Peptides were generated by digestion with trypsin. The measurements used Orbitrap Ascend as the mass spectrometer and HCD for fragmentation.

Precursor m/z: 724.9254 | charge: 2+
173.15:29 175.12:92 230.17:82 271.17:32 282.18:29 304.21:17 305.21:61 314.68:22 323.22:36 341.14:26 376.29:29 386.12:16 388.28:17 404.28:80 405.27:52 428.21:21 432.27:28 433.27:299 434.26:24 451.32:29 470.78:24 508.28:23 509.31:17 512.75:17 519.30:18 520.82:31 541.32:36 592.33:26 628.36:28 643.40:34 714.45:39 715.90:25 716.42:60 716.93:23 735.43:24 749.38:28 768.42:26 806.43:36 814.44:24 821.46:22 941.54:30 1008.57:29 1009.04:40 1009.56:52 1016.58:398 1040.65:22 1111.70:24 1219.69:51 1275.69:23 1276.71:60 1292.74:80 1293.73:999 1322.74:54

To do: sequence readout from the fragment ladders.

Given a precursor m/z of 724.9254 and a charge of 2+, the neutral mass equals 1447.836 Da.

y ladder, read from the C-terminal end, beginning with water plus a proton (19.018):
y1 175.12: +156.10 = R
y 508.28: +333.16 = maybe F + W; order not shown
y 806.43: +298.15 = a gap that this step does not resolve
y 1016.58: +210.15 = maybe L/I + P; order not shown
The gap from the last y ion to the whole peptide (MH+) is 432.26, which corresponds to Q with the terminal +304.21

Reading from the N-terminal end, the b series starts at a proton (1.007):
b1 433.27: +432.26 = Q with the terminal +304.21
b3 643.40: +210.13 = maybe L/I + P; order not shown
b4 714.45: +71.05 = A
b 1040.65: +326.20 = a gap that this step does not resolve
b 1111.70: +71.05 = A
Last b ion to whole peptide (MH+, less water): 319.13 = a gap that this step does not resolve

From b 714.45, y 508.28 and the neutral mass: 227.12 = maybe A + R, or L/I + N, or Q + V; order not shown
From b 1040.65, y 508.28 and the neutral mass: 99.08 = V
From b 1111.70, y 175.12 and the neutral mass: 163.03 = Y

Result: (tmtpro)-Q<gap 210.13>A<gap 227.12>VAYR, incomplete where a mass is shown.

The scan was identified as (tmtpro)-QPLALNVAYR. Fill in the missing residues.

- PL: calculated 210.137, observed 210.13
- LN: calculated 227.127, observed 227.12
Calculated mass 1447.847 Da; observed 1447.836 Da.

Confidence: 99%
Fragment annotation: y1 = 175.12, y4 = 508.28, y7 = 806.43, y9 = 1016.58, b1 = 433.27, b3 = 643.40, b4 = 714.45, b7 = 1040.65, b8 = 1111.70, a1 = 405.27, precursor-NH3 2+ = 716.42, internal-PLA = 282.18, whole tag = 305.21